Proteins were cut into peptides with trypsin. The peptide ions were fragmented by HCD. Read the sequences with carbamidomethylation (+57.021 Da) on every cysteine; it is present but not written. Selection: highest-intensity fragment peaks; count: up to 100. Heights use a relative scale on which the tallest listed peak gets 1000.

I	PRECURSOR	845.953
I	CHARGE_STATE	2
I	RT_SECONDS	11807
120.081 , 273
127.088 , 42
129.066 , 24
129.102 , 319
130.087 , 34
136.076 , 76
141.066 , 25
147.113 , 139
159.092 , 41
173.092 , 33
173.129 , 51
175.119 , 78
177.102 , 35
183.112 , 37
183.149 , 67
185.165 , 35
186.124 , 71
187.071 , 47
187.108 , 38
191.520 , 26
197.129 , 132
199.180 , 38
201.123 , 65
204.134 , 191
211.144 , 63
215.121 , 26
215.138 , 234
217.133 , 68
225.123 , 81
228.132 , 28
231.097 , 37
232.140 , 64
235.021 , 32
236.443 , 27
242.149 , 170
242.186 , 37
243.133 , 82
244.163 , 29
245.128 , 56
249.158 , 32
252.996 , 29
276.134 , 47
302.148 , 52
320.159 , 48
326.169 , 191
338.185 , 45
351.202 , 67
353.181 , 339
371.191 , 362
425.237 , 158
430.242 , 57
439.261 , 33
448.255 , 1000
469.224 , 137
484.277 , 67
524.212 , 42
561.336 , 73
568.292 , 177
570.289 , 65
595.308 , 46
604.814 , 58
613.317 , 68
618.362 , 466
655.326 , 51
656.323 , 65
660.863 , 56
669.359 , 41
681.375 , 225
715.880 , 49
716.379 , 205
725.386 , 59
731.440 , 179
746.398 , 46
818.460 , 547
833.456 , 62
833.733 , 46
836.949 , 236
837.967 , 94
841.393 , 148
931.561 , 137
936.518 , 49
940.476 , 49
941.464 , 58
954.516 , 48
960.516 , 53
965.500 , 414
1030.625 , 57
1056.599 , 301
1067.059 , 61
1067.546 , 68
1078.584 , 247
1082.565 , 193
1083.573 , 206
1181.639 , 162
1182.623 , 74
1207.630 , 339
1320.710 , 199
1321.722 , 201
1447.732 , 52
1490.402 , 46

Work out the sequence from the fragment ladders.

Neutral precursor mass: 1689.891 Da, from m/z 845.953 at charge 2+.

Here is the y series, read from the C-terminus and starting from water plus a proton (19.018):
y1 175.119: +156.101 = R
y2 338.185: +163.066 = Y
y3 469.224: +131.039 = M
y4 568.292: +99.068 = V
y5 681.375: +113.083 = L/I
y7 965.500: +284.125 = a mass that would fit F + H
y8 1078.584: +113.084 = L/I
y9 1207.630: +129.046 = E
y10 1320.710: +113.080 = L/I
Between the last y ion and the whole peptide (MH+): 370.19 = residues not identified by this step

From a start of one proton (1.007), the b ions read from the N-terminal end:
b2 243.133: +242.126 = a mass that would fit E + L/I, or K + N
b3 371.191: +128.058 = Q
b4 484.277: +113.086 = L/I
b5 613.317: +129.040 = E

Combined: {242.126}QLEL{284.125}LVMYR. These steps give only the mass of each gap. Any L could be I.

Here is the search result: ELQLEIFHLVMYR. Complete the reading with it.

EL accounts for the 242.126 gap (calc. 242.127).
FH accounts for the 284.125 gap (calc. 284.127).
Whole peptide: calculated 1689.891 Da, measured 1689.891.

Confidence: 0.99
Peak annotations: 120.081 = imm. F, 136.076 = imm. Y, 175.119 = y1, 215.138 = a2, 225.123 = b2-H2O, 243.133 = b2, 338.185 = y2, 353.181 = b3-H2O, 371.191 = b3, 469.224 = y3, 484.277 = b4, 568.292 = y4, 595.308 = b5-H2O, 613.317 = b5, 660.863 = y10 2+, 681.375 = y5, 715.880 = y11-H2O 2+, 716.379 = y11-NH3 2+, 836.949 = precursor-H2O 2+, 965.500 = y7, 1078.584 = y8, 1207.630 = y9, 1320.710 = y10, 1321.722 = y10 isotope